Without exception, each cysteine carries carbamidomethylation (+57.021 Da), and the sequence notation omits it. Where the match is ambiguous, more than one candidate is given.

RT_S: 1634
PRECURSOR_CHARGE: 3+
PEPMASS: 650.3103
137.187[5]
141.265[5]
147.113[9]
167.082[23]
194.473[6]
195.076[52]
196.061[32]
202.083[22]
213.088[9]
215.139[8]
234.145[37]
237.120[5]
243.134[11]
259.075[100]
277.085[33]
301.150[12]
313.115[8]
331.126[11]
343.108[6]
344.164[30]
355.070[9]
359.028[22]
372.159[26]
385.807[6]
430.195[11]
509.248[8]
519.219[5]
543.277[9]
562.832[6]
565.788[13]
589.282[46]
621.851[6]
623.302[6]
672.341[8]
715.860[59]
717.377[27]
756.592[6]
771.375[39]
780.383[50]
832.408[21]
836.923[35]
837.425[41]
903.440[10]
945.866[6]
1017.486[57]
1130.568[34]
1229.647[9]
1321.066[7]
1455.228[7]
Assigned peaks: 147.113 [y1 +K]; 234.145 [y2 +S]; 589.282 [y5 +PEE]; 717.377 [y6 +K]; 832.408 [y7 +D]; 903.440 [y8 +A]; 1017.486 [y9 +N]; 509.248 [y9++]; 1130.568 [y10 +I]; 565.788 [y10++]; 1229.647 [y11 +V]; 672.341 [y12++ +N]; 715.860 [y13++ +S]; 780.383 [y14++ +E]; 836.923 [y15++ +I]; 277.085 [b2 +EM[+15.9949]]; 771.375 [y14-H2O++]; 213.088 [b2-CH4SO]; 259.075 [b2-H2O]; 372.159 [b3-H2O]; 202.083 [int SN]; 215.139 [int IE-CO]; 243.134 [int IE]; 301.150 [int SNV]; 313.115 [int ESN-H2O]; 331.126 [int ESN]; 430.195 [int ESNV]; 837.425 [y15++ isotope]
Matches:
- EM[+15.9949]IESNVINADKPEESK | 99%
Elemental formula: C80H133N21O33S
Precursor mass error: -0.2 ppm
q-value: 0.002
Taxon: Synechocystis sp.
Observed mass: 1947.909 Da
Order not fixed by the main ion series: E1-M2, P13-E15

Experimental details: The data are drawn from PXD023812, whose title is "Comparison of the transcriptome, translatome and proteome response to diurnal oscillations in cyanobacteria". The biological source of the sample is Synechocystis sp. PCC 6803 substr. GT-I. Experimental condition: strain: PCC 6803 substrain GT-I; material: cells; medium: BG-11; setting: turbidostat photobioreactor, artificial day-night light regime, 7% CO2. Enzymatic digestion was performed using trypsin. Instrument: Q Exactive HF; fragmentation: HCD.